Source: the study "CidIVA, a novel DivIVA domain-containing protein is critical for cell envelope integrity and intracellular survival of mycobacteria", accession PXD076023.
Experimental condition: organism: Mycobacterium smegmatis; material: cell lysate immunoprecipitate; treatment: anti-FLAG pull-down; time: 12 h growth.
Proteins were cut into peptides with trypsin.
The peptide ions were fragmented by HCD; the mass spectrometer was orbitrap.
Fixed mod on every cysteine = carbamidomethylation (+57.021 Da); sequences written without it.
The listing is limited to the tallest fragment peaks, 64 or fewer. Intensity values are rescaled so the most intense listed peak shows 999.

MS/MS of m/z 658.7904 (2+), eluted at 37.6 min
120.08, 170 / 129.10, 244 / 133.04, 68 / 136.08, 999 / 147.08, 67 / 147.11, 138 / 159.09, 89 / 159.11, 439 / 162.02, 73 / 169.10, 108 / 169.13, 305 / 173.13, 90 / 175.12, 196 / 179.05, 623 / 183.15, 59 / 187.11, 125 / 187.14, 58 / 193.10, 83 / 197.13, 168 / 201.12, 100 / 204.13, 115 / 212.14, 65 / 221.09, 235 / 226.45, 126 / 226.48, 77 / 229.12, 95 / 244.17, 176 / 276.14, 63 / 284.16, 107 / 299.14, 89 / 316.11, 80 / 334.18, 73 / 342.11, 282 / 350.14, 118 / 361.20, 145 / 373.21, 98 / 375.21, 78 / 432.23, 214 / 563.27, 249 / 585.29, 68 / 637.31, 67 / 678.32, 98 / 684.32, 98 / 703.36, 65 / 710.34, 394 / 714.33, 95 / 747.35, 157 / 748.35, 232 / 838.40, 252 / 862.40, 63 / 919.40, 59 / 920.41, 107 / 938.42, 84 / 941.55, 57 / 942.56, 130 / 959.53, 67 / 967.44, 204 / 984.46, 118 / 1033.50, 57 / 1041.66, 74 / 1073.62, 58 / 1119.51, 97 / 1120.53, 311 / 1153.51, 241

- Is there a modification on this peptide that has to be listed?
  No modifications to list.

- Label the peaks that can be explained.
  175.12 [y1], 361.20 [y2], 432.23 [y3], 563.27 [y4], 710.34 [y5], 838.40 [y6], 967.44 [y7], 1153.51 [y9], 221.09 [b2], 350.14 [b3], 193.10 [a2], 316.11 [int GEE], 120.08 [immonium F], 136.08 [immonium Y], 159.09 [immonium W]

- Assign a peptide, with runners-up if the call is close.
  YGEEQFMAWR [very strong]

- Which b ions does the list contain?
  b2 and b3.

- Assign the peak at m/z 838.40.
  That's y6 at m/z 838.40, in other words the last 6 residues (QFMAWR), charge 1+.